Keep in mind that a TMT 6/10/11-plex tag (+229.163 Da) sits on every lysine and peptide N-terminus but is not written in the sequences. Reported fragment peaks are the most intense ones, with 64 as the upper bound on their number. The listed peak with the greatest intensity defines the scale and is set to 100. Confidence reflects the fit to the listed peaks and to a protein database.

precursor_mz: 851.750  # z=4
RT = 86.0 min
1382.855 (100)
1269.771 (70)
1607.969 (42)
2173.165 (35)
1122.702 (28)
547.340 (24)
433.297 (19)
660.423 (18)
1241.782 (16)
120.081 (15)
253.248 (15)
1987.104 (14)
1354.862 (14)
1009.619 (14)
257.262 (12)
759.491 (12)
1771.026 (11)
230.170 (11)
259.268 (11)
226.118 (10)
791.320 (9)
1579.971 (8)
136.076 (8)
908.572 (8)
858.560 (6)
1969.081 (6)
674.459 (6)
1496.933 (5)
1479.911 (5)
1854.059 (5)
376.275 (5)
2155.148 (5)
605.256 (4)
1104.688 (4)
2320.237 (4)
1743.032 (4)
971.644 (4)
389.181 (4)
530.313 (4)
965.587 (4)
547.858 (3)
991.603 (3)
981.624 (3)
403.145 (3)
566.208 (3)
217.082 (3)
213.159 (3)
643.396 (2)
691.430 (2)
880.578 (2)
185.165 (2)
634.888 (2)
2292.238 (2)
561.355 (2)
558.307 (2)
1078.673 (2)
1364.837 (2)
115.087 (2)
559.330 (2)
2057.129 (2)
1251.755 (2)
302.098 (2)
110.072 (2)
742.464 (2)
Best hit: SKPHTLFLPQYTDADFILVVLNGK
Probability correct: 99%
Other candidates: none in contention
Modifications: only the fixed ones; Chemical formula: C152[13C]12H258N33[15N]3O41; Calculated mass: 3402.9524 Da; Matched intensity: 88%; From protein: Vicilin 47k (vc-2, D3VNE2); Protein's organism: Pisum sativum; Observed mass: 3402.971 Da
Fragment assignments: y1 376.275; y2 433.297; y3 547.340; y4 660.423; y5 759.491; y6 858.560; y7 971.644; b2 674.459; b4 908.572; b5 1009.619; b6 1122.702; b7 1269.771; b8 1382.855; b9 1479.911; b10 1607.969; b11 1771.026; b13 1987.104; b15 2173.165; b16 2320.237; y3-NH3 530.313; y4-NH3 643.396; y5-NH3 742.464; b5-H2O 991.603; b6-H2O 1104.688; b7-H2O 1251.755; b8-H2O 1364.837; b12-H2O 1854.059; b13-H2O 1969.081; b15-H2O 2155.148; a4 880.578; a5 981.624; a7 1241.782; a8 1354.862; a10 1579.971; a11 1743.032; a16 2292.238; LV-CO internal 185.165; LV internal 213.159; TD internal 217.082; PQ internal 226.118; DAD internal 302.098; PQY internal 389.181; TDAD internal 403.145; PQYTD internal 605.256; immonium H 110.072; immonium F 120.081; immonium Y 136.076; intact tag 230.170

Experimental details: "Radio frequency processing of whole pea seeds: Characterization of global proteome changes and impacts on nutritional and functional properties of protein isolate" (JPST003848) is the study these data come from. Sample from Lathyrus oleraceus subsp. oleraceus. Conditions of this sample: material: seed protein isolate. Enzyme: trypsin. Analysis was carried out on Q Exactive.